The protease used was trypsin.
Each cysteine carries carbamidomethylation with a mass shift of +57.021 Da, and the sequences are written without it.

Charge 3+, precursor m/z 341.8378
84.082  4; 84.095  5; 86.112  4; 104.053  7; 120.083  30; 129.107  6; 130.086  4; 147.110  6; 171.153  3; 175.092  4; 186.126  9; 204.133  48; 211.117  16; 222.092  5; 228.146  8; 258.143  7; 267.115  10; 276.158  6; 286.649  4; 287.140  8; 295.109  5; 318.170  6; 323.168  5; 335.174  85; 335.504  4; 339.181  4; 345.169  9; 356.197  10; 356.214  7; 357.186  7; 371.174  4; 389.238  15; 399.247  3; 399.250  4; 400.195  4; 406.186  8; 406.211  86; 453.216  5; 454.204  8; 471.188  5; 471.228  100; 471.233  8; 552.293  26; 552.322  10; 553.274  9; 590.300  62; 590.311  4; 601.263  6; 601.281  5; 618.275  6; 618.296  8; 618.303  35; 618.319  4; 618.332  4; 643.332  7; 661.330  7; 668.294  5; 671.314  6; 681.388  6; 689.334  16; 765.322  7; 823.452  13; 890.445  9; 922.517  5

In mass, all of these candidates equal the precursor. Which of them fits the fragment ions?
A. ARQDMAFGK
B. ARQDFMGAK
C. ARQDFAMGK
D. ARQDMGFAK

Option C, ARQDFAMGK. Series b and y, matched ions: 6 for A, 7 for B, 11 for C and 5 for D.

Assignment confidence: near certain
Matched peaks: 147.110 -> y1, 204.133 -> y2, 335.174 -> y3, 406.211 -> y4, 553.274 -> y5, 668.294 -> y6, 228.146 -> b2, 471.233 -> b4, 618.303 -> b5, 689.334 -> b6, 345.169 -> b6++, 130.086 -> y1-NH3, 211.117 -> b2-NH3, 339.181 -> b3-NH3, 453.216 -> b4-H2O, 454.204 -> b4-NH3, 601.281 -> b5-NH3, 671.314 -> b6-H2O, 590.300 -> a5, 400.195 -> int. RQD, 84.082 -> Imm-K-NH3, 104.053 -> Imm-M, 120.083 -> Imm-F